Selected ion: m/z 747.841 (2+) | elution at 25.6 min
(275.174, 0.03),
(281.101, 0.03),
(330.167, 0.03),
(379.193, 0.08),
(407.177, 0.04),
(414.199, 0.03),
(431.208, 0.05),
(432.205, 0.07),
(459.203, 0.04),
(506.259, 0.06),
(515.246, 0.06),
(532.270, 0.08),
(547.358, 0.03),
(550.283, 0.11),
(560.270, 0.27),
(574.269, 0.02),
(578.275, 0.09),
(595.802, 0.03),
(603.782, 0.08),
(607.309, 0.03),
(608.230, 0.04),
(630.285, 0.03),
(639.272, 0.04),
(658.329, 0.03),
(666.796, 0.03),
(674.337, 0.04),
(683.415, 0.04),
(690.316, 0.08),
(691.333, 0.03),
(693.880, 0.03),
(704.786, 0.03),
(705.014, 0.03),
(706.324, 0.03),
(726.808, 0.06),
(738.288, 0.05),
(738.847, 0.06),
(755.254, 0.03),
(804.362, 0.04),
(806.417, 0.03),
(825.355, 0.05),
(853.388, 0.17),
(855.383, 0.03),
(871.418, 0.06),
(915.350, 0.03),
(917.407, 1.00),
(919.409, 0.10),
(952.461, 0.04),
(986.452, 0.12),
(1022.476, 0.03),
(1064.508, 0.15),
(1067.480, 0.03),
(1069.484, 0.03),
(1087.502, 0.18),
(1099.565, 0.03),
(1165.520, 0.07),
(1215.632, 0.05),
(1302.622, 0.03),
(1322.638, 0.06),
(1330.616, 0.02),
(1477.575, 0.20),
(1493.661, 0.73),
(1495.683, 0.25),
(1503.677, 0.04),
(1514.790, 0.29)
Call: SLETFPEDC(cam)AAVR
How sure: long shot
Explained peaks:
917.407 → y8
560.270 → b5-H2O
550.283 → a5
919.409 → b8
578.275 → b5
1165.520 → y10
738.847 → prec-H2O^2
431.208 → b4
639.272 → y11-NH3^2
804.362 → b7
459.203 → y8^2
330.167 → b3
691.333 → y6
574.269 → y10-H2O^2

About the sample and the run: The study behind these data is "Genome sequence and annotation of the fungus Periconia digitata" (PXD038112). The sample material stems from Periconia digitata. Conditions of this sample: strain: Y3 (CNCM I-4278); material: mycelium. Peptides were generated by digestion with trypsin. Which instrument? timsTOF Pro.